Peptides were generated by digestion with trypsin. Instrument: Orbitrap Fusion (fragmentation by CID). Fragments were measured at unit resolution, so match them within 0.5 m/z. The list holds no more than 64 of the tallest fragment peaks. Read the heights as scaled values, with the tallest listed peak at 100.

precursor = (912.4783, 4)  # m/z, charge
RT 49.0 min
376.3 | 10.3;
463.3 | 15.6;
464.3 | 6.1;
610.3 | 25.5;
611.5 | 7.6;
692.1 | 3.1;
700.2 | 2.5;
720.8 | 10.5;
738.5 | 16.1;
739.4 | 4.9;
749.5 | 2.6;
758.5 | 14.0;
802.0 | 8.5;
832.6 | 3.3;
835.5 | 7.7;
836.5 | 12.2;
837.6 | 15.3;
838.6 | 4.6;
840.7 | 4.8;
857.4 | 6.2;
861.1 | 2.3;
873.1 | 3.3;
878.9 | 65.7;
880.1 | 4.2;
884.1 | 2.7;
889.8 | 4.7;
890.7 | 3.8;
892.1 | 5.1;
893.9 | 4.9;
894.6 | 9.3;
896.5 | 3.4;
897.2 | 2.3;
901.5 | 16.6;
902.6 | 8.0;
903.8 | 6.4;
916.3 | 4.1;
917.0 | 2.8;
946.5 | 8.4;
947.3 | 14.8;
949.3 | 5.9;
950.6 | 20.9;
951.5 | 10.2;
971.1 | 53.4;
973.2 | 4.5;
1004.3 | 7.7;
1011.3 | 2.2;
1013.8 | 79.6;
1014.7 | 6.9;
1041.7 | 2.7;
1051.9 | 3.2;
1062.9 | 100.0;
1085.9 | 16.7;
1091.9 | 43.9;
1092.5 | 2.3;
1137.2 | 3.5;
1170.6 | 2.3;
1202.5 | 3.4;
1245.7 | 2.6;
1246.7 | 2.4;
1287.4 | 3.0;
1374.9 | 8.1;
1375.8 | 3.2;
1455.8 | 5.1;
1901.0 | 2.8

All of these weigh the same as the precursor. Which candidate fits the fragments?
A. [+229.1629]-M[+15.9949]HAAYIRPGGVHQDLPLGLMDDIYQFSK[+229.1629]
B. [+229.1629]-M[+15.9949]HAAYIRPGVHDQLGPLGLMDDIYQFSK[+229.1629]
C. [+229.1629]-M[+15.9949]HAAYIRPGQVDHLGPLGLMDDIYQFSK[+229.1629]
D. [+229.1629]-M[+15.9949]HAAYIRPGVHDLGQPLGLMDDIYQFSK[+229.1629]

Answer A: [+229.1629]-M[+15.9949]HAAYIRPGGVHQDLPLGLMDDIYQFSK[+229.1629]. Number of matched b and y ions: 18 for A, 16 for B, 16 for C and 16 for D.

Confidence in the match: 0.95
Peaks accounted for:
y1 376.3
y2 463.3
y2 isotope 464.3
y3 610.3
b18+++ 720.8
y4 738.5
y4 isotope 739.4
b19+++ 758.5
b20+++ 802.0
b13++ 832.6
b22+++ or y13++ 878.9
y5 901.5
y5 isotope 902.6
b15++ 946.5